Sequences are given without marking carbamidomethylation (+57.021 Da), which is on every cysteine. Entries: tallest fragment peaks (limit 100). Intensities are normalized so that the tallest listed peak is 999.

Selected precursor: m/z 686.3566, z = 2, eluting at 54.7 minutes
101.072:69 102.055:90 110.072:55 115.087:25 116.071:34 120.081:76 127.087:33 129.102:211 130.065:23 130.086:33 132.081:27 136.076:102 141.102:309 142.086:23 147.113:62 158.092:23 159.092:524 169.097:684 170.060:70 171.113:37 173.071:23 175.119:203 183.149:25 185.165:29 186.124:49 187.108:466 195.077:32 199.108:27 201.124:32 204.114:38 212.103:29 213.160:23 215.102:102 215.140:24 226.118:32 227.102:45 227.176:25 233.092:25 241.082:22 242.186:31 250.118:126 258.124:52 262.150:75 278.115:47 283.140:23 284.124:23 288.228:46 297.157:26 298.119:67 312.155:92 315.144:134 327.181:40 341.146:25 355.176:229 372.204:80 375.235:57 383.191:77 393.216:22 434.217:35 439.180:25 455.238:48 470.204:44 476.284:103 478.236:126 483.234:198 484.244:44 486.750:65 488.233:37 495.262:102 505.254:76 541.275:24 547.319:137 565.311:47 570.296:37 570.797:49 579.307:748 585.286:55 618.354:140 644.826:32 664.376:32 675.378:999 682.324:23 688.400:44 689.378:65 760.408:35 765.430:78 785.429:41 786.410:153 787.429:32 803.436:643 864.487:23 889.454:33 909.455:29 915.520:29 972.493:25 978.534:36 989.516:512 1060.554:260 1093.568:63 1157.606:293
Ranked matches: {"DVPAWQGAATLSR": "very strong, 99%"}
Modifications: none; Molecular formula: C60H94N18O19; Calculated mass: 1370.6943 Da; Intensity explained: 72%; Bond coverage: 11 of 12; Species: Myxococcus xanthus; Precursor neutral mass: 1370.699 Da; Order not shown by the fragments: D1-V2
Fragment matches:
mz,ion
101.072,imm. Q
141.102,int. PA-28
158.092,y1-17
159.092,imm. W
169.097,int. PA
175.119,y1
187.108,a2
201.124,int. LS
215.102,b2
215.140,int. TL
258.124,int. AW
262.150,y2
312.155,b3
315.144,int. WQ
355.176,int. PAW
375.235,y3
383.191,b4
393.216,y8-18(2+)
476.284,y4
483.234,int. PAWQ
486.750,y9-17(2+)
495.262,y9(2+)
547.319,y5
570.296,y11-18(2+)
570.797,y11-17(2+)
579.307,y11(2+)
618.354,y6
675.378,y7
785.429,y8-18
786.410,y8-17
803.436,y8
972.493,y9-17
989.516,y9
1060.554,y10
1157.606,y11

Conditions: The analysed material came from Myxococcus xanthus DK 1622. Sample conditions: strain: DK1622 derivative. Proteins were proteolysed with trypsin. The measurements were made on Q Exactive.